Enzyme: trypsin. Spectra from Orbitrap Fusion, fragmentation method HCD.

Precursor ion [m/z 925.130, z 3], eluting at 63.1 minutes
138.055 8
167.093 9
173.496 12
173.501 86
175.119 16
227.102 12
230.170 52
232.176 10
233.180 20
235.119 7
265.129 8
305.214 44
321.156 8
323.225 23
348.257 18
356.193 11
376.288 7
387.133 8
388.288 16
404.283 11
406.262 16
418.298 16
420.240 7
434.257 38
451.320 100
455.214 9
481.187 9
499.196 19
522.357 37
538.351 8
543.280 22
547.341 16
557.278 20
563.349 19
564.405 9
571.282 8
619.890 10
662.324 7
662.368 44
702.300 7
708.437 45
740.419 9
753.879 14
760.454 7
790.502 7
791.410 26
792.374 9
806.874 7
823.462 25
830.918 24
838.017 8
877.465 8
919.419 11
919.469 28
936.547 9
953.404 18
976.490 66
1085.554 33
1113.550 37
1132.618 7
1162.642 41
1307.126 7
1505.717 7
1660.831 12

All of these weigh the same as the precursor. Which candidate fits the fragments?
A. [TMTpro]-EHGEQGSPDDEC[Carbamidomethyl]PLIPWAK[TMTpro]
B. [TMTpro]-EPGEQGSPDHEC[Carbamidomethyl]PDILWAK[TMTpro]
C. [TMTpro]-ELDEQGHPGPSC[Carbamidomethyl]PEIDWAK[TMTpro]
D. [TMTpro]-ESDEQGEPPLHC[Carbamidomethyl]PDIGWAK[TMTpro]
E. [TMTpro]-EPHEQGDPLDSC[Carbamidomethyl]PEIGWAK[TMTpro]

Answer: C ([TMTpro]-ELDEQGHPGPSC[Carbamidomethyl]PEIDWAK[TMTpro]).

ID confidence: 99%
Fragment assignments: 451.320: y1, 522.357: y2, 708.437: y3, 823.462: y4, 936.547: y5, 1162.642: y7, 753.879: y10^2, 1660.831: y12, 830.918: y12^2, 434.257: b1, 547.341: b2, 662.368: b3, 791.410: b4, 919.469: b5, 976.490: b6, 1113.550: b7, 557.278: b7^2, 919.419: b14^2, 406.262: a1, 1085.554: a7, 227.102: internal-PE, 235.119: internal-HP, 387.133: internal-C[Carbamidomethyl]PE, 455.214: internal-PEID, 499.196: internal-PGPSC[Carbamidomethyl], 305.214: whole tag